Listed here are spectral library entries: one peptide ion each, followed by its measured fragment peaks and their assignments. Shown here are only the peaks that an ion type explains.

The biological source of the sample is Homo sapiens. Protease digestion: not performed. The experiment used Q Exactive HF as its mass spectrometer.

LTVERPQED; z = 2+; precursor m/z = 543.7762
```
- 872.4108: 100% = y7
- 86.0971: 60% = imm. L/I
- 773.3431: 49% = y6
- 187.1443: 33% = a2
- 973.4571: 28% = y8
- 215.1394: 25% = b2
- 644.3013: 17% = y5
- 197.1285: 10% = b2-H2O
- 173.1286: 10% = int TV-CO
- 245.0775: 8% = y2-H2O
- 201.1235: 8% = int TV
- 488.1973: 8% = y4
- 599.3508: 6% = b5
- 101.0715: 6% = imm. Q
- 102.0554: 6% = imm. E
- 755.3320: 6% = y6-H2O
- 134.0449: 5% = y1
- 296.1971: 5% = b3-H2O
- 824.4613: 5% = b7
- 226.1183: 4% = int PQ
- 229.1185: 4% = int VE
- 855.3864: 4% = y7-NH3
```
Conf.: firm

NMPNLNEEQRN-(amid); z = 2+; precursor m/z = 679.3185
```
- 1112.5454: 100% = y9
- 1095.5205: 17% = y9-NH3
- 788.3647: 15% = y6
- 901.4502: 12% = y7
- 218.0961: 11% = a2
- 1015.4911: 10% = y8
- 212.1033: 10% = int PN
- 545.2794: 8% = y4
- 674.3214: 6% = y5
- 325.1874: 4% = int PNL
- 1243.5789: 4% = y10
- 246.0908: 3% = b2
- 547.7733: 2% = y9-H2O^2
- 439.2306: 2% = int PNLN
- 771.3427: 1% = y6-NH3
- 104.0535: 1% = imm. M
- 184.1084: 1% = int PN-CO
```
Conf.: firm

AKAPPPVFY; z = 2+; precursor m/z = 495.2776
```
- 120.0812: 100% = imm. F
- 329.1500: 41% = y2
- 182.0816: 38% = y1
- 661.4045: 37% = b7
- 391.2337: 23% = int PPPV
- 562.3353: 23% = b6
- 136.0760: 21% = imm. Y
- 70.0659: 16% = imm. P
- 622.3239: 11% = y5
- 72.0816: 10% = imm. V
- 233.1449: 8% = b5^2
- 633.4082: 7% = a7
- 465.2827: 6% = b5
- 200.1399: 6% = b2
- 643.3940: 4% = b7-H2O
- 271.1771: 3% = b3
- 253.1659: 2% = b3-H2O
- 84.0814: 1% = imm. K-NH3
- 525.2706: 1% = y4
```
Conf.: firm

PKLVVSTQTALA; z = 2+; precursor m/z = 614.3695
```
- 1025.5986: 100% = b10
- 86.0971: 60% = imm. L/I
- 1007.5892: 39% = b10-H2O
- 203.1394: 35% = y2
- 936.5513: 34% = b9-H2O
- 954.5621: 27% = b9
- 537.3755: 25% = b5
- 997.6044: 20% = a10
- 853.5161: 17% = b8
- 438.3078: 14% = b4
- 226.1554: 13% = b2
- 185.1288: 9% = y2-H2O
- 230.1138: 9% = int TQ
- 101.0715: 8% = imm. Q
- 624.4084: 8% = b6
- 212.1035: 7% = int TQ-H2O
- 339.2396: 5% = b3
- 509.3810: 5% = a5
- 173.0923: 5% = int TA
```
Conf.: firm

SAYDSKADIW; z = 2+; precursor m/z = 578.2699
```
- 136.0761: 100% = imm. Y
- 131.0819: 96% = a2
- 205.0976: 80% = y1
- 159.0768: 53% = b2
- 719.3731: 37% = y6
- 834.3975: 35% = y7
- 838.3564: 32% = b8
- 159.0920: 27% = imm. W
- 86.0973: 23% = imm. L/I
- 997.4649: 21% = y8
- 402.1989: 16% = int DSKA
- 951.4379: 16% = b9
- 84.0815: 14% = imm. K-NH3
- 279.0984: 11% = int YD
- 216.1348: 7% = int SK
- 251.1033: 4% = int YD-CO
- 437.1685: 4% = b4
- 723.3310: 3% = b7
```
Conf.: firm